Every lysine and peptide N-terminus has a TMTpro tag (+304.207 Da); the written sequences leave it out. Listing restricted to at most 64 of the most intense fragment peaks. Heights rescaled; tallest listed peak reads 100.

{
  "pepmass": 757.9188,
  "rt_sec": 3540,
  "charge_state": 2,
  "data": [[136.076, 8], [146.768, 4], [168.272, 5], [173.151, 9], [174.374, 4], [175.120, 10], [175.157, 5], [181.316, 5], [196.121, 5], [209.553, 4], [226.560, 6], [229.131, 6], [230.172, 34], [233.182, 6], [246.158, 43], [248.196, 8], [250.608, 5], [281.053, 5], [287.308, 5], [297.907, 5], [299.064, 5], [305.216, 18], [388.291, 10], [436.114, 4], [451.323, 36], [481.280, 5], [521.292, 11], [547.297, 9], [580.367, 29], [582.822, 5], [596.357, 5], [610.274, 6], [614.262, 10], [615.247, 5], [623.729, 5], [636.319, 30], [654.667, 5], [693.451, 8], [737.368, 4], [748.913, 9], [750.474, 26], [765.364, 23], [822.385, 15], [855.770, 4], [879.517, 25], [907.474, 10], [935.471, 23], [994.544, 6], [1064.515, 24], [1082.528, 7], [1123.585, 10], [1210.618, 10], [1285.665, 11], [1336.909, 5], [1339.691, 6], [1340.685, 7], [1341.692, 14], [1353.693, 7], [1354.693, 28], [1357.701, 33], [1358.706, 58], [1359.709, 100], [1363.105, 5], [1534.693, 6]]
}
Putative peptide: SEDEGLEK (medium, 75%); SEDEGIEK (very low, 20%)
The sequence fits with Ile and with Leu.
Observed mass: 1513.823 Da
Peak labels for the first candidate: y1 = 451.323, b3 = 636.319, y2 = 580.367, y4 = 750.474, y5 = 879.517, b7 = 1064.515, b4 = 765.364, b6 = 935.471, cleaved tag = 305.216, b5 = 822.385, b2 = 521.292, a6 = 907.474, y7 = 1123.585, parent-H2O++ = 748.913, y3 = 693.451, y6 = 994.544, a4 = 737.368

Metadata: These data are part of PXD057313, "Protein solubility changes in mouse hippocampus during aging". The sample originates from Mus musculus. The sample: run type: fraction series; material: hippocampus; fraction: 15. Protease used: trypsin. Spectra from Orbitrap Exploris 480, fragmentation method HCD.